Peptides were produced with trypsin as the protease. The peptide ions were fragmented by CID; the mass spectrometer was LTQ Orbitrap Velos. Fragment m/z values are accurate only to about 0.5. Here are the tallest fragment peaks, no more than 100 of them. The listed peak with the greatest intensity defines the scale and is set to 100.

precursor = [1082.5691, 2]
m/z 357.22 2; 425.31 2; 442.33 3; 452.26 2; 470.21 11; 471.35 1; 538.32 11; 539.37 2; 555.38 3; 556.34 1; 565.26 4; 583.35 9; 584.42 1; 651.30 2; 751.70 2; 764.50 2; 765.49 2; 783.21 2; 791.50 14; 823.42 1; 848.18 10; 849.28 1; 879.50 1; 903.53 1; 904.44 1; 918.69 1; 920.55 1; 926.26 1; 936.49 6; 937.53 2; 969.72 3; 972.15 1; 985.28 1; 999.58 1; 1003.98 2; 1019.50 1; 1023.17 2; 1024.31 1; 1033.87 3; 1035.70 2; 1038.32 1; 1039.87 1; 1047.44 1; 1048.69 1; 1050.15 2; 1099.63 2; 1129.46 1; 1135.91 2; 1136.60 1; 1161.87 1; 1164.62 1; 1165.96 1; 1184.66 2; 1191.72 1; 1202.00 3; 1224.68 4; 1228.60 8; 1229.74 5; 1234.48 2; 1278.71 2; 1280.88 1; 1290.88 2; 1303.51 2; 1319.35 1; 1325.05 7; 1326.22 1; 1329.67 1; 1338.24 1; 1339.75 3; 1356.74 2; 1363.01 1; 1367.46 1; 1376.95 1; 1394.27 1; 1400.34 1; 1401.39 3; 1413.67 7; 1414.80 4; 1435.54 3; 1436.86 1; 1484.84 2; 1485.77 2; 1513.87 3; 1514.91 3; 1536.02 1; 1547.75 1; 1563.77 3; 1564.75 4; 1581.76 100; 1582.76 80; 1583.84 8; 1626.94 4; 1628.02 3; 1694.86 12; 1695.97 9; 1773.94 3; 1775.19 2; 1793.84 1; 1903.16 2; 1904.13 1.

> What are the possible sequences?
ILSGVIPAGQYEGDLIFEDK (good, 90%)

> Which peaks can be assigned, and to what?
- 442.33: a5
- 452.26: b5-H2O
- 470.21: b5
- 471.35: b5 iso1
- 538.32: y4
- 539.37: y4 iso1
- 555.38: a6
- 565.26: b6-H2O
- 583.35: b6
- 584.42: b6 iso1
- 764.50: y6
- 791.50: y14^2+ or b9-NH3
- 848.18: y15^2+
- 969.72: y18^2+
- 1339.75: y11-NH3
- 1356.74: y11
- 1413.67: y12
- 1414.80: y12 iso1
- 1484.84: y13
- 1485.77: a15
- 1513.87: b15
- 1514.91: b15 iso1
- 1563.77: y14-H2O
- 1564.75: y14-NH3
- 1581.76: y14
- 1582.76: y14 iso1
- 1626.94: b16
- 1628.02: b16 iso1
- 1694.86: y15
- 1695.97: y15 iso1
- 1773.94: b17
- 1903.16: b18
- 1904.13: b18 iso1

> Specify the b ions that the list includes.
b5, b6, b15, b16, b17 and b18.

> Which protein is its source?
ABC transporter ATP binding protein (mhp512, Q600E3, Mesomycoplasma hyopneumoniae), residues 51 to 70.

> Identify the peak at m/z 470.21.
The annotation at m/z 470.21 is b5, which stands for the first 5 residues (ILSGV), charge 1+.

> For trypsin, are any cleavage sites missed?
The peptide contains none.